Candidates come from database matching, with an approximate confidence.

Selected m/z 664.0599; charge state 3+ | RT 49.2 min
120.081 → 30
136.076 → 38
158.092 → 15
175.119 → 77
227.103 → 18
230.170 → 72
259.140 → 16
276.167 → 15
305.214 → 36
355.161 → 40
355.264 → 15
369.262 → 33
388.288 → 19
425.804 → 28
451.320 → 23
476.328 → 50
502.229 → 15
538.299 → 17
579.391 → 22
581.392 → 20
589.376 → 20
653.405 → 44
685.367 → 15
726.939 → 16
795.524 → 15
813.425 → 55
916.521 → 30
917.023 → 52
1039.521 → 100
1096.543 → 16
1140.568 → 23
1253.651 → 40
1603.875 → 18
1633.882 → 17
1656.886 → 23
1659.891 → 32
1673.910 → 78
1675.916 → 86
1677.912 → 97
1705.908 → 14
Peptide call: [TMTpro]-K[TMTpro]LTPEQFYVTR (firm)
Molecular formula: C80[13C]14H150N18[15N]4O24
Matched intensity: 53%
Backbone bonds with an ion: 8 of 10
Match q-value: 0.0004
Taxon: Rattus norvegicus
Precursor neutral mass: 1989.158 Da
Assigned peaks:
ion	m/z
y8	1039.52
y1	175.12
y6	813.43
b3++	476.33
b6++	653.41
internal PEQ	355.16
y10	1253.65
imm Y	136.08
cleaved tag	305.21
b1++	369.26
imm F	120.08
b2++	425.80
y9	1140.57
b5++	589.38
internal PE	227.10
y4	538.30
b7++	726.94
y2-NH3	259.14
y1-NH3	158.09
y5	685.37
internal PEQF	502.23
y2	276.17

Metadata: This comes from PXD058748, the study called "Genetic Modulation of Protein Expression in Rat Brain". This one is from Rattus norvegicus. Experimental condition: material: whole brain. Digestion of the proteins employed trypsin. Run on Orbitrap Fusion, fragmented with HCD.